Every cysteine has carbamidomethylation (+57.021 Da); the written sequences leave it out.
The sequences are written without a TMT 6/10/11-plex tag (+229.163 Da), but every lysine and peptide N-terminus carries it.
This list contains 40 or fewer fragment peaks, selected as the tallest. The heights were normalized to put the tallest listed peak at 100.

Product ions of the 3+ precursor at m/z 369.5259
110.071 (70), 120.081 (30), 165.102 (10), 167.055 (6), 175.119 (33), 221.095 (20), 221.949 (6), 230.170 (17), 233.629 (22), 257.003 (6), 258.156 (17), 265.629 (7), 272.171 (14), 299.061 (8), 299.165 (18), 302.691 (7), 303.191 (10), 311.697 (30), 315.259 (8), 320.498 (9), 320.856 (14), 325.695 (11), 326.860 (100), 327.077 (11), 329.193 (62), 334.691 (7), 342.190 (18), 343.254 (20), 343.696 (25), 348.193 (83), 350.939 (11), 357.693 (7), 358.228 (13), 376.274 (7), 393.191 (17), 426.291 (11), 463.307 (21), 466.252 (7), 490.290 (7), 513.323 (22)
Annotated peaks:
m/z 175.119: y1
m/z 393.191: y3
m/z 265.629: y4^2
m/z 343.254: b1
m/z 490.290: b2
m/z 357.693: b4^2
m/z 258.156: y2-CH4SO
m/z 329.193: y3-CH4SO
m/z 466.252: y4-CH4SO
m/z 233.629: y4-CH4SO^2
m/z 426.291: b2-CH4SO
m/z 513.323: b3-CH4SO
m/z 315.259: a1
m/z 348.193: parent-CH4SO^3
m/z 110.071: imm(H)
m/z 230.170: whole tag
Proposed peptides:
1. LM[+15.9949]SHAM[+15.9949]R | high
Modifications: oxidation on M2 and oxidation on M6
Molecular formula: C42[13C]4H80N13[15N]O13S2
Monoisotopic mass: 1105.5575 Da
Precursor error: -1.5 ppm
Intensity explained: 50%
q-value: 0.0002
Protein: Protein RecA (recA, A0ABX6NL52)
Location: 176-182

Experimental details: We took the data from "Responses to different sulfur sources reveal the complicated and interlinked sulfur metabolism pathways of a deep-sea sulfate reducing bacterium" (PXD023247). Taxon: Oceanidesulfovibrio marinus. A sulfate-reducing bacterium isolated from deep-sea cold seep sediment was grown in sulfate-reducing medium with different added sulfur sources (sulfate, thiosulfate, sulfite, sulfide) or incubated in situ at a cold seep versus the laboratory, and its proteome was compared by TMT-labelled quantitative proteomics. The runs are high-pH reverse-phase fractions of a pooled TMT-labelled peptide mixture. Sample conditions: run type: fraction series; strain: CS1; material: cells. The protein sample was treated with trypsin for digestion. Fragmentation: HCD; instrument: Q Exactive Plus.